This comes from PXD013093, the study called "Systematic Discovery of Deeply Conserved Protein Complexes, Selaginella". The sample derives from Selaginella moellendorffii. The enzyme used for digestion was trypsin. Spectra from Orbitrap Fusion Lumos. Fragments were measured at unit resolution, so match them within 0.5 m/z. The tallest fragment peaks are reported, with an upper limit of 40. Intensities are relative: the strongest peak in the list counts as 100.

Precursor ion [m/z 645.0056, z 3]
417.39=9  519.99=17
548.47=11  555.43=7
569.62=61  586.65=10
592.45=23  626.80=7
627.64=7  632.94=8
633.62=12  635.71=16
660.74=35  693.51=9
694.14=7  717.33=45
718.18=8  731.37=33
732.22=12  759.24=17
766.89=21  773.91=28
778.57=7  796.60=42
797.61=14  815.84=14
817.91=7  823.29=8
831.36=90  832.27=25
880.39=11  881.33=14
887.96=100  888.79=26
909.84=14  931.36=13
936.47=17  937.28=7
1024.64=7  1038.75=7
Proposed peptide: WIRPGGLEEVFTMLER
Assignment confidence: secure
Modified residues: none; Mass error: +1.1 ppm; Neutral mass: 1931.995 Da
Fragment matches:
417.39  y3
519.99  b9(2+)
548.47  y4
569.62  b10(2+)
592.45  b5-18
693.51  b12(2+)
759.24  b13(2+)
778.57  y6-18
796.60  y6
797.61  y6 M+1
815.84  b14(2+)
817.91  y14(2+)
880.39  b15(2+)
909.84  b8
1024.64  y8
1038.75  b9